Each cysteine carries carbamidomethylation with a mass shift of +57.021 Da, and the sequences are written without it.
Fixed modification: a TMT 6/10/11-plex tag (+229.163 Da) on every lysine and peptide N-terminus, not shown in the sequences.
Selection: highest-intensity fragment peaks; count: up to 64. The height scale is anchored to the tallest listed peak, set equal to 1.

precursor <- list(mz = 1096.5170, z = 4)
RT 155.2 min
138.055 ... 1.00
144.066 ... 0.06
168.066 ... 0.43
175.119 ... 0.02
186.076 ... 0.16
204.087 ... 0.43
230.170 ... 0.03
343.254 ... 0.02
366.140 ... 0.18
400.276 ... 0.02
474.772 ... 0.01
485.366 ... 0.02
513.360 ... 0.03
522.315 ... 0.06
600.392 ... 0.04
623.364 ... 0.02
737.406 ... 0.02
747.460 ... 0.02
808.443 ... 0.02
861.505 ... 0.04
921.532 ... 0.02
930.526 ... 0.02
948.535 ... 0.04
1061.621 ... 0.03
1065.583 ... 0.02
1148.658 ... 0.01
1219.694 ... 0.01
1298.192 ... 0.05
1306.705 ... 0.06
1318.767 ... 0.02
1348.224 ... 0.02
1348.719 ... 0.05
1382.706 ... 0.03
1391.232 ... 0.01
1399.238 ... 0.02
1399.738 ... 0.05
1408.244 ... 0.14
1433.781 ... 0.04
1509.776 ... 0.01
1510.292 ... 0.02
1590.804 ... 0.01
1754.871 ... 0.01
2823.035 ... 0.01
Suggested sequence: LGLSFNSISAVDNGSLANTPHLR plus an N-glycan near 1769 Da; its composition is open, taking the precursor as the M+2 isotope peak
Confidence: 90%
Also possible: none close
Precursor neutral mass: 4382.039 Da
Fragment assignments: 175.119 is y1; 522.315 is y4; 623.364 is y5; 737.406 is y6; 808.443 is y7; 921.532 is y8; 1065.583 is y10; 343.254 is b1; 400.276 is b2; 513.360 is b3; 600.392 is b4; 747.460 is b5; 861.505 is b6; 948.535 is b7; 1061.621 is b8; 1148.658 is b9; 1219.694 is b10; 1318.767 is b11; 1433.781 is b12; 930.526 is b7-H2O; 485.366 is a3; 138.055 is HexNAc fragment oxonium; 144.066 is HexNAc fragment oxonium; 168.066 is HexNAc-2H2O oxonium; 186.076 is HexNAc-H2O oxonium; 204.087 is HexNAc oxonium; 366.140 is HexHexNAc oxonium; 1306.705 is Y0++; 1408.244 is Y1++; 1509.776 is Y2++; 1590.804 is Y3++; 230.170 is intact tag

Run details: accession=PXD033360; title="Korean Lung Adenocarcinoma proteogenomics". Origin (species): Homo sapiens. Conditions of this sample: material: lung tissue; clinical group: never-smoker lung adenocarcinoma without EGFR or ALK alteration; extract: tryptic peptides, high-pH reversed-phase fraction, global proteome; fraction: 11. Digestion was done with trypsin. Fragment spectra were generated by HCD and measured on Q Exactive.